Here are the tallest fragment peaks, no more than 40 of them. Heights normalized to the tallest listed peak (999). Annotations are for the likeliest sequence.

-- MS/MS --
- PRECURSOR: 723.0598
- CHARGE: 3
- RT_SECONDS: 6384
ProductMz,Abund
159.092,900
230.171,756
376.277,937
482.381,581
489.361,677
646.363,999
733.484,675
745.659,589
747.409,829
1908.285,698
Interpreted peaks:
376.277 y1
489.361 y2
733.484 y4
646.363 b4
747.409 b5
159.092 W immonium
230.171 cleaved tag
Possible identities: {"(+229.16)-SLTDTWSDEAVLMLK(+229.16)": "90%"}
Modifications: a TMT 6/10/11-plex tag on the N-terminus and a TMT 6/10/11-plex tag on K15; Chemical formula: C91[13C]8H161N19[15N]2O30S; Monoisotopic mass: 2166.1648 Da; Mass error: -3.3 ppm; Intensity explained: 76%; Backbone bonds with an ion: 5 of 14; Protein's organism: Danio rerio; Observed mass: 2166.158 Da; Residues the ladder does not order: S1-D4, W6-V11, L12-M13

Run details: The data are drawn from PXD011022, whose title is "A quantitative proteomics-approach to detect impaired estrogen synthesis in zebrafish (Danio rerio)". The origin of the sample is Danio rerio. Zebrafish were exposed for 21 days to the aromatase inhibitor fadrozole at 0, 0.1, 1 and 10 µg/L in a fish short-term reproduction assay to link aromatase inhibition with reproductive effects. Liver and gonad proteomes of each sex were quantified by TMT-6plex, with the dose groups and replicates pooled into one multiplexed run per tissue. Conditions of this sample: material: testis; time: 21 days exposure. For digestion, trypsin was used. The data come from Q Exactive.